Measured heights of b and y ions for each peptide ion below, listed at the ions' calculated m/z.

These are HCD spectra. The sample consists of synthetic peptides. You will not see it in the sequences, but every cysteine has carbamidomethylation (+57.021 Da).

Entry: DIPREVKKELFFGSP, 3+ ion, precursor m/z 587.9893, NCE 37
116.071 100 y1
203.103 16 y2
229.118 8 b2
482.272 5 b4
548.311 5 b9^2
576.327 1 y10^2
604.854 6 b10^2
611.315 5 b5
678.388 5 b11^2
710.383 10 b6
751.922 4 b12^2
780.433 3 b13^2
823.949 4 b14^2
838.478 6 b7
966.573 1 b8

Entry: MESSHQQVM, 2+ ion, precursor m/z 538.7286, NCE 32
150.058 100 y1
249.127 34 y2
261.090 82 b2
348.122 6 b3
350.640 17 b6^2
414.669 35 b7^2
464.203 4 b8^2
505.244 2 y4
572.213 24 b5
642.303 12 y5
700.272 62 b6
729.335 5 y6
816.367 30 y7
828.331 94 b7
927.399 21 b8
945.409 19 y8

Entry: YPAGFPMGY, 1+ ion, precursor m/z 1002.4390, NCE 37
182.081 20 y1
239.103 38 y2
261.123 59 b2
332.160 22 b3
370.143 53 y3
389.182 74 b4
467.196 100 y4
536.250 10 b5
614.264 7 y5
633.303 3 b6

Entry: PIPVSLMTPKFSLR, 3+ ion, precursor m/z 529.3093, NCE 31
175.119 6 y1
211.144 29 b2
374.229 4 y6^2
375.235 3 y3
424.753 3 y7^2
490.273 3 y8^2
494.297 1 b5
522.303 5 y4
546.815 3 y9^2
590.331 43 y10^2
639.866 14 y11^2
650.398 3 y5
688.392 100 y12^2
747.451 29 y6
848.499 17 y7
979.539 15 y8
1092.623 5 y9
1179.655 19 y10
1278.724 2 y11

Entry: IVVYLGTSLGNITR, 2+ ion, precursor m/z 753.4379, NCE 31
175.119 4 y1
213.160 49 b2
276.167 4 y2
312.228 29 b3
389.251 2 y3
475.292 12 b4
503.294 3 y4
516.296 2 y10^2
560.315 17 y5
588.376 2 b5
597.828 1 y11^2
645.397 1 b6
647.362 1 y12^2
673.399 10 y6
760.431 17 y7
861.479 16 y8
918.500 100 y9
1031.584 42 y10
1194.648 35 y11
1293.716 19 y12
1392.785 1 y13

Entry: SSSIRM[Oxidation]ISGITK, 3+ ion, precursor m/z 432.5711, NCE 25
147.113 3 y1
175.071 16 b2
248.160 6 y2
262.103 1 b3
266.148 1 b5^2
339.666 1 b6^2
396.208 1 b7^2
418.266 6 y4
439.724 1 b8^2
461.263 7 y8^2
505.298 9 y5
517.805 13 y9^2
561.321 100 y10^2
604.837 35 y11^2
618.382 2 y6
678.324 2 b6
765.417 1 y7
791.408 1 b7